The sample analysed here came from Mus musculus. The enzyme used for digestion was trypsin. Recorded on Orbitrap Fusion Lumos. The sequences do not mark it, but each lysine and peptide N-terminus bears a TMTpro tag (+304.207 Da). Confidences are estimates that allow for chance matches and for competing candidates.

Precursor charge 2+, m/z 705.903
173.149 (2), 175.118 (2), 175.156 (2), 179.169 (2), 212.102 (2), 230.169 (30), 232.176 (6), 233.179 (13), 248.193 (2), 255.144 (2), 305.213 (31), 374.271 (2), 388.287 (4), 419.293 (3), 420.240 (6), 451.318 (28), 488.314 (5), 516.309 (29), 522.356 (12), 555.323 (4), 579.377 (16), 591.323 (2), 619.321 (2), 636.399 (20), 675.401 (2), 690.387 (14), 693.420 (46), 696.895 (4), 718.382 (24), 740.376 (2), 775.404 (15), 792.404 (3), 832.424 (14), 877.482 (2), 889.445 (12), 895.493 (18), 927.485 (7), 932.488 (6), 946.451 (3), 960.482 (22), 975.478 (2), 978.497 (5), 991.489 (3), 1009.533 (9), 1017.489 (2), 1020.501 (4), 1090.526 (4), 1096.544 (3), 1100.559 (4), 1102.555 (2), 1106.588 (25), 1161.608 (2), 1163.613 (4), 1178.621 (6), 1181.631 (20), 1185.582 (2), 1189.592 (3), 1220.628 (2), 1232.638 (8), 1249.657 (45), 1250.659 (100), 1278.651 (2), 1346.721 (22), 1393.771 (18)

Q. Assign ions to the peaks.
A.
305.213 → tag ion
374.271 → a1
451.318 → y1
488.314 → a2
516.309 → b2
522.356 → y2
579.377 → y3
636.399 → y4
690.387 → a3
693.420 → y5
696.895 → precursor-H2O^2+
718.382 → b3
775.404 → b4
832.424 → b5
889.445 → b6
895.493 → y6
932.488 → a7
960.482 → b7
1009.533 → y7

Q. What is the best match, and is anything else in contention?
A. PNW(+15.99)GGGAK (0.90)

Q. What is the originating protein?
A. Cysteine and glycine-rich protein 3 (Csrp3, P50462), residues 2 to 9.

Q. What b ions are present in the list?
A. b2, b3, b4, b5, b6 and b7.